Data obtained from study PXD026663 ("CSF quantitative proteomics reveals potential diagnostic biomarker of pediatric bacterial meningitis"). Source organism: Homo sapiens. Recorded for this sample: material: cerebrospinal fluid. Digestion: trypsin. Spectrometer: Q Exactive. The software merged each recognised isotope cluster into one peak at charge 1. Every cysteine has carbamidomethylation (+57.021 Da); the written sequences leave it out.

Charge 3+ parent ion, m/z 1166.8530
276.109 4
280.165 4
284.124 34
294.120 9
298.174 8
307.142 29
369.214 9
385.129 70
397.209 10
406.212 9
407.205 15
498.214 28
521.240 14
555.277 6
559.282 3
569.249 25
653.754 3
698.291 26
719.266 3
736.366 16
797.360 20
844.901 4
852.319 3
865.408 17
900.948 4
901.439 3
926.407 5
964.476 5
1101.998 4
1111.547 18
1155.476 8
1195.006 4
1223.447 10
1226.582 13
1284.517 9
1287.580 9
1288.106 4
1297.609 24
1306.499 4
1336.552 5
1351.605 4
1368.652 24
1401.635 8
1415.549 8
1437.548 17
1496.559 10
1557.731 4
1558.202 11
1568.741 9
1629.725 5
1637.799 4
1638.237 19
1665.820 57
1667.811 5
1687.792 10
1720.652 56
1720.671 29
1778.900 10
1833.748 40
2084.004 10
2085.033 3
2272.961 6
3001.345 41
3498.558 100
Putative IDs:
1. SHCIAEVENDEMPADLPSLAADFVESKDVCK with a sodium ion in place of a proton (+21.982 Da) (unlocalised)	good
Species: Homo sapiens
Peak assignments: {"3498.558": "p", "385.129": "b3", "1665.820": "y15", "1720.652": "b15", "3001.345": "y27", "1833.748": "b16", "284.124": "int(PAD)", "307.142": "y2", "498.214": "b4", "698.291": "b6", "569.249": "b5", "1297.609": "y11", "1368.652": "y12", "797.360": "b7", "1111.547": "y9", "1437.548": "b12", "865.408": "y7", "736.366": "y6", "521.240": "y4", "1226.582": "y10", "1778.900": "y16", "397.209": "int(PADL)", "406.212": "y3", "369.214": "int(PSLA)", "1155.476": "b10", "298.174": "int(LPS)", "555.277": "int(PSLAAD)", "2272.961": "b21", "964.476": "y8", "926.407": "b8", "280.165": "int(LPS-H2O)", "1306.499": "b11", "1557.731": "y28^2+", "1351.605": "y24^2+", "852.319": "b15-NH3^2+", "653.754": "b11^2+", "719.266": "b12^2+"}